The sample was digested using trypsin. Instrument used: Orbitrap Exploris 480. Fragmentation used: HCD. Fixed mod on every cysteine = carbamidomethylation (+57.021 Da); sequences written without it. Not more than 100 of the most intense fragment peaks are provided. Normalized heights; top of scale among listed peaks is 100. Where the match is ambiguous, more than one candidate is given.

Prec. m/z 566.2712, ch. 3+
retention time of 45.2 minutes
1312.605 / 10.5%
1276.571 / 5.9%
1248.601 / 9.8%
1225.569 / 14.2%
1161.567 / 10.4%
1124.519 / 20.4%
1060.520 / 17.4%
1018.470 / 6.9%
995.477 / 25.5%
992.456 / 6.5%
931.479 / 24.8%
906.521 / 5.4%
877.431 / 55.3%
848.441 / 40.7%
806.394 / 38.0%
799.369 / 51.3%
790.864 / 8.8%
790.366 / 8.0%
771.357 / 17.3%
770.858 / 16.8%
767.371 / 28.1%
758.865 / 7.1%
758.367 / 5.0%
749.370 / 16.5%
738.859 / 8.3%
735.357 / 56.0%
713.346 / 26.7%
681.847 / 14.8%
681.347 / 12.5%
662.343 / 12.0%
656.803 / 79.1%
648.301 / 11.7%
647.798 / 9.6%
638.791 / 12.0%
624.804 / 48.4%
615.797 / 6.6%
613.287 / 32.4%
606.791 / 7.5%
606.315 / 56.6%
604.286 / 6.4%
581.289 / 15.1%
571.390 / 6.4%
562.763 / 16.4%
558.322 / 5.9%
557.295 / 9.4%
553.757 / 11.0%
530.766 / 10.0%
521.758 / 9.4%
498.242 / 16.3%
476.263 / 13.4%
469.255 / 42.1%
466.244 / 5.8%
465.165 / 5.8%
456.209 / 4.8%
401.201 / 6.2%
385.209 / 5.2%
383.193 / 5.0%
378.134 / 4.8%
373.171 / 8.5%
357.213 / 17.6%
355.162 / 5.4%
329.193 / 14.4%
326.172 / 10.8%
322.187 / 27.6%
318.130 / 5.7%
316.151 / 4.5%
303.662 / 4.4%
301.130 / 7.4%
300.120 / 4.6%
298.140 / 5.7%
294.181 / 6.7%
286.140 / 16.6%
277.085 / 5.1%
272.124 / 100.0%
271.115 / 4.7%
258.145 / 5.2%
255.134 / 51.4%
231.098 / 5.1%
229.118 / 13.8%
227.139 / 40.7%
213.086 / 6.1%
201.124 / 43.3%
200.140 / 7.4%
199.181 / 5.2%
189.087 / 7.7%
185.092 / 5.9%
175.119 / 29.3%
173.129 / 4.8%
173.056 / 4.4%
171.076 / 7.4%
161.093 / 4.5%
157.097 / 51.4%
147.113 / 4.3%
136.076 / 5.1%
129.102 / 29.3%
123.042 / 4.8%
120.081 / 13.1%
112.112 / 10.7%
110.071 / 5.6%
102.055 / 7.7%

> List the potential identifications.
VGDLSTEM(+15.99)IEHFFR
Estimated confidence: secure, 99%

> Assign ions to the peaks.
b3: 272.124
y10++: 656.803
y4: 606.315
y5: 735.357
b2: 157.097
y13++: 799.369
y10-CH4SO++: 624.804
internal LS: 201.124
y3: 469.255
y6: 848.441
y9++: 613.287
a2: 129.102
y1: 175.119
y13-CH4SO++: 767.371
y2: 322.187
y11++: 713.346
y7: 995.477
y7-CH4SO: 931.479
y8: 1124.519
a4: 357.213
y8-CH4SO: 1060.520
y12++ isotope: 771.357
y12++: 770.858
internal GDL: 286.140
y8++: 562.763
y7++: 498.242
y9-CH4SO++: 581.289
y11-CH4SO++ isotope: 681.847
y9: 1225.569
internal DL: 229.118
F immonium: 120.081
y11-CH4SO++: 681.347
y10-H2O++ isotope: 648.301
y8-H2O++: 553.757
y10: 1312.605
y9-CH4SO: 1161.567
y8-CH4SO++: 530.766
y10-CH4SO: 1248.601
y10-H2O++: 647.798
y13-H2O++ isotope: 790.864
internal GDLS: 373.171
y12-CH4SO++: 738.859
y13-H2O++: 790.366
E immonium: 102.055
internal ST: 189.087
internal ST-H2O: 171.076
y9-H2O++: 604.286
internal TE-H2O: 213.086
internal STEM(+15.99): 465.165
y7-CH4SO++: 466.244
internal STE: 318.130
internal DLS-H2O: 298.140
H immonium: 110.071
b4: 385.209
internal TE: 231.098
internal EM(+15.99): 277.085
internal LS-CO: 173.129
internal TEM(+15.99): 378.134
internal STE-H2O: 300.120
internal DLS: 316.151
internal ST-CO: 161.093
internal GD: 173.056
y4++: 303.662

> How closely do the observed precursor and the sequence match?
The computed m/z is 566.2715; the error is therefore -0.5 ppm.